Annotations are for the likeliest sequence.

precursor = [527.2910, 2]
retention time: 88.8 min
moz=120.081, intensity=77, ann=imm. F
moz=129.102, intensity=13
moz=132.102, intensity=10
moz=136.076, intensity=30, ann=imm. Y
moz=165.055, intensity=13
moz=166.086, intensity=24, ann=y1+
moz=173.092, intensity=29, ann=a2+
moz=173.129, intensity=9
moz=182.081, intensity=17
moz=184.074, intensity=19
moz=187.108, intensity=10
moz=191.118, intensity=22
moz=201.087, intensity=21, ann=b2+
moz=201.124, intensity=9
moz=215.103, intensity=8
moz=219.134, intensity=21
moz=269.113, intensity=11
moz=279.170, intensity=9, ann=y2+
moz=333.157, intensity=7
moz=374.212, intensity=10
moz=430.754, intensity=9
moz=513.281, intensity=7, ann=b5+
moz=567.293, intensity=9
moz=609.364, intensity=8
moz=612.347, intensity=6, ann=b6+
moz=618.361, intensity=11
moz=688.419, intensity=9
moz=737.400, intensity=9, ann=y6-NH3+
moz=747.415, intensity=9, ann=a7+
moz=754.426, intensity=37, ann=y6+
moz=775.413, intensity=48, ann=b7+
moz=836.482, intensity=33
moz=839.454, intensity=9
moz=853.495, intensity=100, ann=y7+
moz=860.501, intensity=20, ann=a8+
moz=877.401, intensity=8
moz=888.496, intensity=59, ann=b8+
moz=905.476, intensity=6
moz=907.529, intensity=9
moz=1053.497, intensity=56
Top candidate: AEVGRVYLF
Assignment confidence: 99%
PTMs: none
Elemental formula: C50H76N12O13
Monoisotopic mass: 1052.5655 Da
Bond coverage: 6 of 8
Protein match: Integrin alpha-IIb (ITGA2B, P08514)
Precursor neutral mass: 1052.567 Da
Residues whose order the peaks leave open: A1-E2, G4-R5

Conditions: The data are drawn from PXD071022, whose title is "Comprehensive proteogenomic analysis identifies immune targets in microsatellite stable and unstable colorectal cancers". The sample originates from Homo sapiens. Sample conditions: material: primary tumor tissue (colon); clinical group: colorectal signet ring cell carcinoma; extract: HLA class I peptides (W6/32 immunoprecipitation). Which protease was used? None; the peptides were measured undigested. MS/MS acquired on Orbitrap Ascend.